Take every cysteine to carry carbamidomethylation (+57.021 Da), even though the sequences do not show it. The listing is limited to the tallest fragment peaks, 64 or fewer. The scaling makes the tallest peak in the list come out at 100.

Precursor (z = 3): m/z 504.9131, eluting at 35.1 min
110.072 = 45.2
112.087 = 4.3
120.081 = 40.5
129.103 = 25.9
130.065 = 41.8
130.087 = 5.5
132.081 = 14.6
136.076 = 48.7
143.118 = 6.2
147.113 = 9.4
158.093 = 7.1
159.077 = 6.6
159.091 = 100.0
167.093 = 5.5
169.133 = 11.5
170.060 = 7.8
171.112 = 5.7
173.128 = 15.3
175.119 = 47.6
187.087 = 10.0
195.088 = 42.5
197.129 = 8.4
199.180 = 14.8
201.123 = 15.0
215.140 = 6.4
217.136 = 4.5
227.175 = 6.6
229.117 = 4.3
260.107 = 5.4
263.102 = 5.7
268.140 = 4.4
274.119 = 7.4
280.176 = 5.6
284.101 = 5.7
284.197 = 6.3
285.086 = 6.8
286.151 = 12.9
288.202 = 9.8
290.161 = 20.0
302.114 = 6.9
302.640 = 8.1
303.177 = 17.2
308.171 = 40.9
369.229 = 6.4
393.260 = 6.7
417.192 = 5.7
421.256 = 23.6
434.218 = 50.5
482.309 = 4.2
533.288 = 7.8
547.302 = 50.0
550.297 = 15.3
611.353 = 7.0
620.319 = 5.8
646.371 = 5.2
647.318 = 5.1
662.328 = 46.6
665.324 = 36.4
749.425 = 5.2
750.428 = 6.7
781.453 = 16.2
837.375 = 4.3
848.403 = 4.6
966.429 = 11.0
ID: HGIIEDWDLMQR
Est. probability: 0.99
Theoretical neutral mass: 1511.7191 Da; Precursor error: -1.1 ppm; Protein: Actin protein 3B (EmuJ_000292600, A0A068XZE9); Location: 83-94
Explained peaks:
mz,ion
175.119,y1 +R
303.177,y2 +Q
434.218,y3 +M
547.302,y4 +L
662.328,y5 +D
848.403,y6 +W
195.088,b2 +HG
308.171,b3 +I
421.256,b4 +I
550.297,b5 +E
665.324,b6 +D
966.429,b8 +WD
158.093,y1-NH3
286.151,y2-NH3
417.192,y3-NH3
290.161,b3-H2O
647.318,b6-H2O
167.093,a2
280.176,a3
393.260,a4
143.118,int. GI-CO
171.112,int. GI
199.180,int. II-CO
201.123,int. DL-CO
227.175,int. II
229.117,int. DL
260.107,int. MQ
274.119,int. DW-CO
284.197,int. GII
302.114,int. DW
110.072,imm. H
112.087,imm. R-NH3
159.091,imm. W

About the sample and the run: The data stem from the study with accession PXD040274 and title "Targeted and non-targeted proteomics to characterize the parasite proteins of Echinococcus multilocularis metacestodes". Source organism: Echinococcus multilocularis. Conditions of this sample: material: metacestode vesicle tissue; method: nanoLC C18, Q Exactive, data-dependent label-free. Proteolysis was carried out with trypsin. Fragmentation = HCD.